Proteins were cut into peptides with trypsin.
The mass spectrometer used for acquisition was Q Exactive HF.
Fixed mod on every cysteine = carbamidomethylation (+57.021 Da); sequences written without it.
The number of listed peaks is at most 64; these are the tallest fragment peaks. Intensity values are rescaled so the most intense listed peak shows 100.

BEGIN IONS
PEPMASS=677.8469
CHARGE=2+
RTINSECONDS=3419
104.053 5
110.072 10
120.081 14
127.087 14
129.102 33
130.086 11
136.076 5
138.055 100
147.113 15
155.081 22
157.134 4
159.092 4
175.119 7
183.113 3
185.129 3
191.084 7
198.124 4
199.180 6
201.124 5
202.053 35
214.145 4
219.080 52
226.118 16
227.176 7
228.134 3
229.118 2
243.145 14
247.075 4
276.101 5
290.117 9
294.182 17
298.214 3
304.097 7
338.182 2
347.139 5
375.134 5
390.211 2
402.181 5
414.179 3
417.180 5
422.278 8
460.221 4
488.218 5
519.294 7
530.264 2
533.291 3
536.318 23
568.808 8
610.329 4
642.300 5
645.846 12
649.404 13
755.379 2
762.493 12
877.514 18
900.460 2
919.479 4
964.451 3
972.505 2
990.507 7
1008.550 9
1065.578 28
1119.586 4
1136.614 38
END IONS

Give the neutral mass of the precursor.
1353.679 Da, found by subtracting 1.00728 from the m/z and multiplying the difference by 2.

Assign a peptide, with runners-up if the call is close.
AM(ox)AGMDLINKFK
Match probability: 99%
Runners-up: none found

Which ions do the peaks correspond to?
imm(M)	104.05
imm(F)	120.08
y1-H2O	129.10
y1-NH3	130.09
y1	147.11
b2-CH4SO	155.08
a2	191.08
internal LI-CO	199.18
internal DL-CO	201.12
b2	219.08
b3-CH4SO	226.12
internal LI	227.18
internal IN	228.13
internal DL	229.12
internal NK	243.15
internal MD	247.08
internal M(ox)AG	276.10
b3	290.12
y2	294.18
internal GMD	304.10
b4	347.14
internal AGMD	375.13
internal NKF	390.21
b5-CH4SO	414.18
internal GMDL	417.18
y3	422.28
y4-NH3	519.29
y9++	533.29
y4	536.32
y10++	568.81
parent-CH4SO++	645.85
y5	649.40
b8-CH4SO	755.38
y6	762.49
y7	877.51
y8	1008.55
y9	1065.58
y10-NH3	1119.59
y10	1136.61

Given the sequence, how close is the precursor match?
Theoretical m/z = 677.8465, thus error = +0.6 ppm.

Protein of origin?
Vitellogenin domain-containing protein (DPMN_192633, A0A9D4BFA6), residues 853 to 864.